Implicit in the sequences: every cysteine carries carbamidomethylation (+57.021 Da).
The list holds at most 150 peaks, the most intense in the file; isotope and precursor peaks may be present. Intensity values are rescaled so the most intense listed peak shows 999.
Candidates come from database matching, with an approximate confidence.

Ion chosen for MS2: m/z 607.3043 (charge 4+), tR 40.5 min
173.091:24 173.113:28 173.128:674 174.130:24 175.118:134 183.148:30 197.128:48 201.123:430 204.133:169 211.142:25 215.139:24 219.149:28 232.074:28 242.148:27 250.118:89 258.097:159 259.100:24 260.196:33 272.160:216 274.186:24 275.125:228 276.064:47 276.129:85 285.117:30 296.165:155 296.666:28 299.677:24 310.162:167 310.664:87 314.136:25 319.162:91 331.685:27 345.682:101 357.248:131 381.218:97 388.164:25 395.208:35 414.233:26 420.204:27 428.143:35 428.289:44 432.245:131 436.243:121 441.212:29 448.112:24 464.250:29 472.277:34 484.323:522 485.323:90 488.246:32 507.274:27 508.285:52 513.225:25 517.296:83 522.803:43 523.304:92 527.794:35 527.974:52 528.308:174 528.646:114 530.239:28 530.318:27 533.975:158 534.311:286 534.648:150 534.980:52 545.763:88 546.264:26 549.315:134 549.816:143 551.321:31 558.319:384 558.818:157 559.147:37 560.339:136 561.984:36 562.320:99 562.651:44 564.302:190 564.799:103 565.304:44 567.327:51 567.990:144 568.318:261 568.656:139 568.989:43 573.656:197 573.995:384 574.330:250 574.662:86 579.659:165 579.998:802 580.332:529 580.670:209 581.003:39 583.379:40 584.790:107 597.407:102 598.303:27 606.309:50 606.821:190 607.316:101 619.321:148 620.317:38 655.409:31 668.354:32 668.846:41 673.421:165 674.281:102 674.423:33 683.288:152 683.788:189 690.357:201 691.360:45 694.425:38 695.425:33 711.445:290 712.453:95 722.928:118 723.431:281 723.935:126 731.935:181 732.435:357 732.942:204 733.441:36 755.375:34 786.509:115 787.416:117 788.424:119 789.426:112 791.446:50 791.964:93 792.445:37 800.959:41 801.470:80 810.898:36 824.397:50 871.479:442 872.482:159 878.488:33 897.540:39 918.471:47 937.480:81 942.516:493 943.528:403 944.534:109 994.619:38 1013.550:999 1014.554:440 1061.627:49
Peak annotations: 204.133 = y2, 319.162 = y3, 432.245 = y4, 560.339 = y5, 673.421 = y6, 786.509 = y7, 1061.627 = y9, 668.846 = y11^2, 619.321 = b5, 310.162 = b5^2, 690.357 = b6, 345.682 = b6^2, 395.208 = b7^2, 918.471 = b8, 488.246 = b9^2, 545.763 = b10^2, 683.288 = b12^2, 414.233 = y4-H2O, 272.160 = y5-NH3^2, 655.409 = y6-H2O, 897.540 = y8-NH3, 522.803 = y9-NH3^2, 464.250 = b4-H2O, 674.281 = b12-H2O^2, 197.128 = a2, 310.664 = b5^2 13C, 546.264 = b10^2 13C, 674.423 = y6 13C, 683.788 = b12^2 13C, 691.360 = b6 13C
Call: (pyro)-QLKEHAVEGDCDFQLLKLDGK
Match probability: 0.99
PTMs: cyclisation to pyroglutamate on the N-terminus
Formula: C106H168N28O35S
Calculated mass: 2425.1948 Da
Share of listed intensity explained: 15%
Cleavages seen: 13 of 20
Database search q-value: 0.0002
From protein: Alpha-2-HS-glycoprotein (AHSG, P02765)
Position in protein: 104-124
Order not shown by the fragments: Q1-H5, C11-D12, F13-Q14, G20-K21
Looks chimeric with: TVAACNLPIVR (2+), giving 175.118 = y1, 201.123 = b2, 274.186 = y2, 484.323 = y4, 597.407 = y5, 711.445 = y6, 871.479 = y7, 942.516 = y8, 1013.550 = y9

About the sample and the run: Sample from Homo sapiens. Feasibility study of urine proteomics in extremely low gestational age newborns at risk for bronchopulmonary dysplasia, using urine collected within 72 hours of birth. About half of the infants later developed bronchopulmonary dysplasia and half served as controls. 50 µL urine processed by MStern Blotting (PVDF membrane-based 96-well digestion); LC-MS/MS on Q Exactive with data-dependent acquisition. Sample conditions: material: urine; time: within 72 hours of birth; extract: MStern Blotting tryptic digest. Digestion protease: trypsin. Spectra were recorded on Q Exactive using HCD fragmentation.